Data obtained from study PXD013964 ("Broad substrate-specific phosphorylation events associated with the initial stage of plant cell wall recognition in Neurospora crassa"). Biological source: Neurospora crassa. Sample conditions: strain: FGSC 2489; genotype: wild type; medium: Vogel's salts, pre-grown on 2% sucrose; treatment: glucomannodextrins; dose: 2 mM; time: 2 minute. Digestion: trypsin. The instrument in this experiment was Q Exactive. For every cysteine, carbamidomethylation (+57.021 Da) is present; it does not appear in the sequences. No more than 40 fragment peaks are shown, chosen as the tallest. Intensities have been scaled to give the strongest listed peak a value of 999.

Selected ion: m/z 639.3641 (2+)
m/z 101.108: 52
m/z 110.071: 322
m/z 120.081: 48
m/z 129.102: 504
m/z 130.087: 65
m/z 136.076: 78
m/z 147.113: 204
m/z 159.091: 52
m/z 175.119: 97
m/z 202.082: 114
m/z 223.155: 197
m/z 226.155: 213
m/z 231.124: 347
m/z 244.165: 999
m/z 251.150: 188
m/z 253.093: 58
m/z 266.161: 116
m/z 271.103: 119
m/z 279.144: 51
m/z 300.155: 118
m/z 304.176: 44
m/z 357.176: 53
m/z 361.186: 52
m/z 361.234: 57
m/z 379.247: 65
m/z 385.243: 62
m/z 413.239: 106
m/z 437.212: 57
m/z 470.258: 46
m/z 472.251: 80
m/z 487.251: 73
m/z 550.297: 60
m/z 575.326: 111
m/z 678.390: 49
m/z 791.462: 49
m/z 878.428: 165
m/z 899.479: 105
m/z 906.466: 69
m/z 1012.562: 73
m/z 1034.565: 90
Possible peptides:
* KHIADLIGADPK, 0.99
Modified residues: none | Molecular formula: C57H96N16O17 | Theoretical neutral mass: 1276.7139 Da | Matched intensity: 72% | Protein: cysteine desulfurase (NCU04636, Q1K6H7) | Precursor neutral mass: 1276.714 Da
Peaks accounted for: 101.11 a1 | 110.07 immonium H | 129.10 y1-H2O | 130.09 y1-NH3 | 147.11 y1 | 223.16 HI-CO internal | 226.16 y2-H2O | 244.17 y2 | 251.15 HI internal | 266.16 b2 | 300.16 IAD internal | 357.18 IGAD internal | 361.23 b3-H2O | 379.25 b3 | 413.24 IADL internal | 437.21 HIAD internal | 487.25 y5 | 575.33 y11++ | 678.39 b6 | 791.46 b7 | 899.48 y9 | 1012.56 y10 | 1034.57 b10